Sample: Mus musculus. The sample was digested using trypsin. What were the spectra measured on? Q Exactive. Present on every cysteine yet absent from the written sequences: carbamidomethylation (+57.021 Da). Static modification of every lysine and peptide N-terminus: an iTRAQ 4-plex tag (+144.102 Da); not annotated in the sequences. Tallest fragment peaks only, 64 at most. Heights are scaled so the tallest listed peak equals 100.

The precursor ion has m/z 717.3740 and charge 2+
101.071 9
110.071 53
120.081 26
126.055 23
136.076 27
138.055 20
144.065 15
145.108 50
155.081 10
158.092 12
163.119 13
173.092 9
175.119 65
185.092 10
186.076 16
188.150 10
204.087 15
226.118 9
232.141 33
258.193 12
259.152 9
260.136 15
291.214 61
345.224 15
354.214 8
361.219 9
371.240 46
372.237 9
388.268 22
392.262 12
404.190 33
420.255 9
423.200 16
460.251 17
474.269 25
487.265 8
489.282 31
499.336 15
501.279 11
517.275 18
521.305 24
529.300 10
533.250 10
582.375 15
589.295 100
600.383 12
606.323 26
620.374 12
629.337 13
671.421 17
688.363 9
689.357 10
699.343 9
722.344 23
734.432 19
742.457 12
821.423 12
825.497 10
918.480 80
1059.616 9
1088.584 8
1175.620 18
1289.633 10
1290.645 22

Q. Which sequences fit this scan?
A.
1. SLDEVYPDPVR 0.99

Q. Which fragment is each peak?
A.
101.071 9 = none
110.071 53 = none
120.081 26 = none
126.055 23 = none
136.076 27 = Y immonium
138.055 20 = none
144.065 15 = none
145.108 50 = tag ion
155.081 10 = none
158.092 12 = y1-NH3
163.119 13 = none
173.092 9 = none
175.119 65 = y1
185.092 10 = none
186.076 16 = none
188.150 10 = none
204.087 15 = none
226.118 9 = none
232.141 33 = b1
258.193 12 = none
259.152 9 = none
260.136 15 = none
291.214 61 = none
345.224 15 = b2
354.214 8 = y3-NH3
361.219 9 = none
371.240 46 = y3
372.237 9 = none
388.268 22 = none
392.262 12 = none
404.190 33 = none
420.255 9 = none
423.200 16 = none
460.251 17 = b3
474.269 25 = none
487.265 8 = none
489.282 31 = none
499.336 15 = none
501.279 11 = none
517.275 18 = none
521.305 24 = none
529.300 10 = none
533.250 10 = none
582.375 15 = none
589.295 100 = b4
600.383 12 = none
606.323 26 = none
620.374 12 = none
629.337 13 = none
671.421 17 = none
688.363 9 = b5
689.357 10 = none
699.343 9 = none
722.344 23 = none
734.432 19 = none
742.457 12 = none
821.423 12 = none
825.497 10 = none
918.480 80 = none
1059.616 9 = none
1088.584 8 = none
1175.620 18 = none
1289.633 10 = none
1290.645 22 = none

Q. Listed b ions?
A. b1, b2, b3, b4 and b5.

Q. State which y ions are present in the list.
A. y1 and y3.

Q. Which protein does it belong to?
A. Alanine--tRNA ligase, mitochondrial (Aars2, Q14CH7), residues 707 to 717.